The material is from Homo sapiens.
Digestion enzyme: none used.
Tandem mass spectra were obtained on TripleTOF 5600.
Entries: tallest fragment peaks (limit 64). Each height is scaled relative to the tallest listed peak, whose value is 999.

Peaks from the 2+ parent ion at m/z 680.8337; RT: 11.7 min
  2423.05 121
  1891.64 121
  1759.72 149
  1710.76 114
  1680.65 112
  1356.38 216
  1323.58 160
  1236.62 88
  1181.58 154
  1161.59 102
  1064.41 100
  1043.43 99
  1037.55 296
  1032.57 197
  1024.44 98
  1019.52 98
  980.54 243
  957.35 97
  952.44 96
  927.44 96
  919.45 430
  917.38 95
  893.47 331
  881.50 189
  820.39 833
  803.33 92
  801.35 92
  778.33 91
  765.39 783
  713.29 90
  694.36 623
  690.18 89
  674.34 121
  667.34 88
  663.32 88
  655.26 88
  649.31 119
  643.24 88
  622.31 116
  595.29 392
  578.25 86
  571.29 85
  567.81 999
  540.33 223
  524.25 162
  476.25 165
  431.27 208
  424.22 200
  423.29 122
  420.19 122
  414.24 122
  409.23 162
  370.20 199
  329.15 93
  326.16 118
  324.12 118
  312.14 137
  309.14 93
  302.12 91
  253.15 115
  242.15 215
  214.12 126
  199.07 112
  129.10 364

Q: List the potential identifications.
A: [-17.0265]-QDPGSKAVADRYA, probability 0.99

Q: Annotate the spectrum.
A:
a(2): 199.07
AVA internal: 242.15
b(3): 324.12
y(3): 409.23
y(4): 524.25
PGSKAV internal: 540.33
y(11)^2: 567.81
b(6)-H2O: 578.25
y(5): 595.29
b(7)-H2O: 649.31
y(6): 694.36
y(7): 765.39
b(9)-NH3: 820.39
y(8): 893.47
b(10): 952.44
y(9): 980.54
y(10)-H2O: 1019.52
y(10): 1037.55

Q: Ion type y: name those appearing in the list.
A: y3, y4, y5, y6, y7, y8, y9, y10 and y11.